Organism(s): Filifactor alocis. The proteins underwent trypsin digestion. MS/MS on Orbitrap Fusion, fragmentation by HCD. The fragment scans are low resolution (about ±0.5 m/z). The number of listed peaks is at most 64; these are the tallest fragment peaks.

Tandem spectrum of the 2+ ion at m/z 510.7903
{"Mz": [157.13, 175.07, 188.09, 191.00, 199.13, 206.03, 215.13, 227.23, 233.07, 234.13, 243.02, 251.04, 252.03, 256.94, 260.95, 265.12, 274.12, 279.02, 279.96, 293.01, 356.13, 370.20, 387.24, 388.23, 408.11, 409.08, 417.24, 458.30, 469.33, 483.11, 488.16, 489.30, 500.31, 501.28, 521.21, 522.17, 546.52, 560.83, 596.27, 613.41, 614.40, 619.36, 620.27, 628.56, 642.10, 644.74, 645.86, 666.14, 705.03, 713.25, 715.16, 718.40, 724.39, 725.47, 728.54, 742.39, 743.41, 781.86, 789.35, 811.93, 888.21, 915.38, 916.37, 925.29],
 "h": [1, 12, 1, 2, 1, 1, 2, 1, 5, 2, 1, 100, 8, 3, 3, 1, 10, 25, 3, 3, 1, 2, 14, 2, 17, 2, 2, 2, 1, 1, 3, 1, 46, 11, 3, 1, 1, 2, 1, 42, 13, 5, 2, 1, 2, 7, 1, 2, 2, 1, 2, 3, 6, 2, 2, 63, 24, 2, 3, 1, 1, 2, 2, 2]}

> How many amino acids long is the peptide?
Length: 8 residues.

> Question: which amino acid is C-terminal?
Arginine [R].

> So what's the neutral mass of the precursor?
Take the m/z, subtract 1.00728, multiply what remains by 2, and you get 1019.566 Da.

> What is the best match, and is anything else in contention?
DYEILIVR
Assignment confidence: 0.99

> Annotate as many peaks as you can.
175.07  y(1)
251.04  a(2)
260.95  b(2)-H2O
274.12  y(2)
279.02  b(2)
370.20  y(3)-NH3
387.24  y(3)
388.23  y(3) iso1
408.11  b(3)
409.08  b(3) iso1
500.31  y(4)
501.28  y(4) iso1
521.21  b(4)
522.17  b(4) iso1
613.41  y(5)
614.40  y(5) iso1
724.39  y(6)-H2O
742.39  y(6)
743.41  y(6) iso1

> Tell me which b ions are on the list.
b2, b3 and b4.

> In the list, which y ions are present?
y1, y2, y3, y4, y5 and y6.